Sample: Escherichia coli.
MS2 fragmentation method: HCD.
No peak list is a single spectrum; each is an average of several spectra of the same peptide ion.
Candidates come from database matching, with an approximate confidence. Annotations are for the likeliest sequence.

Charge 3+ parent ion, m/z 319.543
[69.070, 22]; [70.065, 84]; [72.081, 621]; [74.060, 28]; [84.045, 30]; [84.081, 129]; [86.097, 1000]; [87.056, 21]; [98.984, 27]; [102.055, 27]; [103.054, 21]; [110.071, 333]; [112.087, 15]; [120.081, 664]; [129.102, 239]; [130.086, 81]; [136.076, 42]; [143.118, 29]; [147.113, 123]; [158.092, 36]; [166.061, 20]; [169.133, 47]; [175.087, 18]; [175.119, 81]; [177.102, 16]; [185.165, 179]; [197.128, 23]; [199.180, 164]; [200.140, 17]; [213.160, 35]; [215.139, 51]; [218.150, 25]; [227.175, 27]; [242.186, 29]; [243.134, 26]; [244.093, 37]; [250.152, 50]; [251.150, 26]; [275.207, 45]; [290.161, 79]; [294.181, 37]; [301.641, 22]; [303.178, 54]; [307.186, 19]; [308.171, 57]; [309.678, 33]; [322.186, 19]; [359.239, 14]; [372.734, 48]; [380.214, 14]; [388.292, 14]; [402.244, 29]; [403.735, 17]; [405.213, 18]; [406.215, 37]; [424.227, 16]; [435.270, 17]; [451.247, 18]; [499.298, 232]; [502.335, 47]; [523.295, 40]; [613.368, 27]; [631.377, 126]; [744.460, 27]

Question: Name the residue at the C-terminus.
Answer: Lysine (K).

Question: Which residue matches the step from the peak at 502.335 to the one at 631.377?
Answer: The residue mass of glutamate (E) is 129.043, which matches the gap of 129.042.

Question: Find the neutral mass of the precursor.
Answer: 955.607 Da; that is (m/z − 1.00728) times 3.

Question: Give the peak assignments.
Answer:
y1 +K 147.113
y1^2 74.060
y2 +K 275.207
y3 +L 388.292
y4 +N 502.335
y5 +E 631.377
y6 +I 744.460
y6^2 372.734
b2 +VL 213.160
y1-18 129.102
y1-17 130.086
y5-18 613.368
y5-18^2 307.186
a2 185.165
LI-28 internal 199.180
IE-28 internal 215.139
LI internal 227.175
LK internal 242.186
IE internal 243.134
EN internal 244.093
imm V 72.081
imm E-18 84.045
imm K-17 84.081
imm L/I 86.097
imm N 87.056
imm E 102.055

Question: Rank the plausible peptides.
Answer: VLIENLKK
Reliability: 99%

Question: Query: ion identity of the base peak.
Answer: m/z 86.097: imm L/I, the immonium ion of leucine or isoleucine.

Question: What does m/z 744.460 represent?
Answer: The annotation at m/z 744.460 is y6, which stands for the last 6 residues (IENLKK), charge 1+.